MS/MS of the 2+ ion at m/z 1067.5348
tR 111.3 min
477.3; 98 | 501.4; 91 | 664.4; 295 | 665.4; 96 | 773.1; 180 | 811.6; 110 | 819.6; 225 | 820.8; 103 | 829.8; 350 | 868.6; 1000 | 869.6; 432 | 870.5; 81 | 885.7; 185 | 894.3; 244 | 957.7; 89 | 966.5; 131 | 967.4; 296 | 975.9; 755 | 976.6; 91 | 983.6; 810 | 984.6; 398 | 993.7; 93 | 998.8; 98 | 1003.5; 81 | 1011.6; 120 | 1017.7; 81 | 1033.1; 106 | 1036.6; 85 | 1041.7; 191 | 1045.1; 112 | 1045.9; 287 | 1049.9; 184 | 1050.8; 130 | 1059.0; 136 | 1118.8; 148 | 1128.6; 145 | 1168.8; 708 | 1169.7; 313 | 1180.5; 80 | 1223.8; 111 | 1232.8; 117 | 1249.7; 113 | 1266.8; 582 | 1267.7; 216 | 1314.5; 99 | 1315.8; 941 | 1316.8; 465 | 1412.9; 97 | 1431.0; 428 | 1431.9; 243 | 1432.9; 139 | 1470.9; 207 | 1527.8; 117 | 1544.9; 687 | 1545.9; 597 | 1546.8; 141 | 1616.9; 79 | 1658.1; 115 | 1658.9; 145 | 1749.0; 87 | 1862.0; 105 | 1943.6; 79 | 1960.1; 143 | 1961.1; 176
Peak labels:
477.3 → b4
501.4 → y4
664.4 → y5
665.4 → y5+i
773.1 → y12(2+)
811.6 → y6
819.6 → b7
829.8 → y13(2+)
868.6 → y7
869.6 → y7+i
894.3 → y14(2+)
975.9 → y15(2+)
983.6 → y8
984.6 → y8+i
1059.0 → precursor-H2O(2+)
1168.8 → y9
1169.7 → y9+i
1249.7 → b10-NH3
1266.8 → b10
1267.7 → b10+i
1315.8 → y10
1316.8 → y10+i
1412.9 → y11-H2O
1431.0 → y11
1431.9 → y11+i
1470.9 → b12
1527.8 → y12-NH3
1544.9 → y12
1545.9 → y12+i
1616.9 → b13-NH3
1658.1 → y13
1658.9 → y13+i
1960.1 → b16
1961.1 → b16+i
Candidates:
#1 LAYEINDFK[+57.0215]DGFYNIVR [85%]
Elemental formula: C99H144N24O29 | Error: +0.9 ppm | Explained intensity: 75% | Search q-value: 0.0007 | Source protein: Small ribosomal subunit protein bS6 (rpsF, A6QE47) | Residues: 48-64 | Measured neutral mass: 2133.055 Da | Order not fixed by the main ion series: L1-A2, N14-V16

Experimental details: Sampled organism(s): Staphylococcus aureus subsp. aureus str. Newman. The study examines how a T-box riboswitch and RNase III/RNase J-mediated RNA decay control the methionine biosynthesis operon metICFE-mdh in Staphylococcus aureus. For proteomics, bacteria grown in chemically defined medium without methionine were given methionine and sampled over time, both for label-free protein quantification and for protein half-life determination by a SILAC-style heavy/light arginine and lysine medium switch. Experimental condition: strain: Newman; material: cells; medium: chemically defined medium without methionine; treatment: methionine addition after methionine deprivation; dose: 10 mM methionine; time: 60 min after methionine addition; method: Orbitrap Elite, label-free. Protease: trypsin. Method used for fragmentation: CID. Fragments were measured at unit resolution, so match them within 0.5 m/z.